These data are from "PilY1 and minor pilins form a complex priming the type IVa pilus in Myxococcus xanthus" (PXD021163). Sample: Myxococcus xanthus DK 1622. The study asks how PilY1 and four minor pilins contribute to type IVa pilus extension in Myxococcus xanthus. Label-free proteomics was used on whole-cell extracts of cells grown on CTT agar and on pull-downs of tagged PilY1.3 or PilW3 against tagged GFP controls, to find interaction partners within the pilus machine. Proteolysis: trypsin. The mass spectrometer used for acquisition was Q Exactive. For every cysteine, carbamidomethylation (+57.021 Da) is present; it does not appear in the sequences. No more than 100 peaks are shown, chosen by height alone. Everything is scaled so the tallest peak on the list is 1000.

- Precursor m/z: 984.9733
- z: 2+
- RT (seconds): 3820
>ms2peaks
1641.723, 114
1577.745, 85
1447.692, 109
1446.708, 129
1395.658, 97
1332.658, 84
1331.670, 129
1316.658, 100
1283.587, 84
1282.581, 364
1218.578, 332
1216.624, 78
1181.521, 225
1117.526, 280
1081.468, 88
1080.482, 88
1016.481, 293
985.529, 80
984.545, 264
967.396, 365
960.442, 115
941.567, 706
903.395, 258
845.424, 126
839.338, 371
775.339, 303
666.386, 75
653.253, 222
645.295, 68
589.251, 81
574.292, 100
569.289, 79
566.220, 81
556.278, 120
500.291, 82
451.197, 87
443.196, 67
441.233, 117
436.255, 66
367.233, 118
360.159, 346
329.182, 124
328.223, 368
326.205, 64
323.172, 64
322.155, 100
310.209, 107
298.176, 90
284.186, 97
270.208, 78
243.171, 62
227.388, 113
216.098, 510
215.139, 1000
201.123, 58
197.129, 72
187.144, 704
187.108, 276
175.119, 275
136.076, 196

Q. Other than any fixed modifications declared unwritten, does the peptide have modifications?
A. Yes. Reportable: oxidation on M15.

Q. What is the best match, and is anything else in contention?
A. TLLMDLTTLQWSDEM(+15.99)R
Conf.: near certain, 99%

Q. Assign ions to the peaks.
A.
215.139,b2
187.144,a2
839.338,y6
328.223,b3
967.396,y7
1282.581,y10
360.159,internal LMD
1218.578,y10-64
775.339,y6-64
1016.481,y8-64
1117.526,y9-64
175.119,y1
903.395,y7-64
1181.521,y9
653.253,y5
556.278,b5-18
1641.723,y13
310.209,b3-18
574.292,b5
322.155,y2
1395.658,y11
1080.482,y8
451.197,y3
1283.587,y10+i
566.220,y4
197.129,b2-18

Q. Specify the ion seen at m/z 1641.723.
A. What appears at m/z 1641.723 is y13, namely the last 13 residues (MDLTTLQWSDEMR), charge 1+.

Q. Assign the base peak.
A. The m/z 215.139 peak is b2, meaning the first 2 residues (TL), charge 1+.

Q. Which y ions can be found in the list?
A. y1, y2, y3, y4, y5, y6, y7, y8, y9, y10, y11 and y13.

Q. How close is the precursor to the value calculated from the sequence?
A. Calculated m/z 984.9739 implies an error of -0.6 ppm.